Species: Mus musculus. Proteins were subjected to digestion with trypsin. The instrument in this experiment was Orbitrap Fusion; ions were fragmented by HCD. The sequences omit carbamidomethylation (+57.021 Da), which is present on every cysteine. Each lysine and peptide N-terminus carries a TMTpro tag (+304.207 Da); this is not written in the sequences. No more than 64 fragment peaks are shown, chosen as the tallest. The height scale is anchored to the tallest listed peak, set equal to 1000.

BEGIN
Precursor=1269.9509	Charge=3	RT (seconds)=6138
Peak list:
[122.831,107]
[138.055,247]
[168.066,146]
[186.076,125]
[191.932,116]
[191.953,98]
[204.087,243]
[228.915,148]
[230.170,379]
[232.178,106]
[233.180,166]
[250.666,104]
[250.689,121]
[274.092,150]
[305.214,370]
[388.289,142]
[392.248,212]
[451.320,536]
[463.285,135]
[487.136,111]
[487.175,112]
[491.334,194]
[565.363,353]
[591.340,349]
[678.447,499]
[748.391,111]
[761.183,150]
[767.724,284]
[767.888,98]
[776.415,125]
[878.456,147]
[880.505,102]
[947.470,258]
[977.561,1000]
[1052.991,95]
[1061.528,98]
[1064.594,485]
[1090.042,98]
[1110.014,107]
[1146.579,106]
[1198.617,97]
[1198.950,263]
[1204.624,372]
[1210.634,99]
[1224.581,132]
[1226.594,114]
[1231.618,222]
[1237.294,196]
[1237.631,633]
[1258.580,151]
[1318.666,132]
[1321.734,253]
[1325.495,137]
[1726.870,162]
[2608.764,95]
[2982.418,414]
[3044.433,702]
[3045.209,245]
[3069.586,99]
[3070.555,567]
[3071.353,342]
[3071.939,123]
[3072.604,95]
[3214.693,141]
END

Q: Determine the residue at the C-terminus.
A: Lysine (K).

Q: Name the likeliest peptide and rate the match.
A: SAQGTES[+79.9663]GKDS[+79.9663]EQENGLGSLSPSDLNK (probable)

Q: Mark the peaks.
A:
| m/z | ion |
|---|---|
| 305.214 | tag ion |
| 392.248 | b1 |
| 451.320 | y1 |
| 463.285 | b2 |
| 565.363 | y2 |
| 591.340 | b3 |
| 678.447 | y3 |
| 767.888 | b9^2 |
| 776.415 | b10-H3PO4^2 |
| 878.456 | b6 |
| 880.505 | y5 |
| 947.470 | b7-H3PO4 |
| 977.561 | y6 |
| 1052.991 | b14-H3PO4^2 |
| 1064.594 | y7 |
| 1110.014 | b15-H3PO4^2 |
| 1237.294 | precursor-H3PO4^3 |
| 1237.631 | precursor-H3PO4^3+i |
| 1321.734 | y10 |

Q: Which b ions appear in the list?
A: b1, b2, b3, b6 and b9.

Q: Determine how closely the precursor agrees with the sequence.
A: The error is +6.3 ppm, given a calculated m/z of 1269.9430.

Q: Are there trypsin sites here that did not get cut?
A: Uncut after K9; total 1.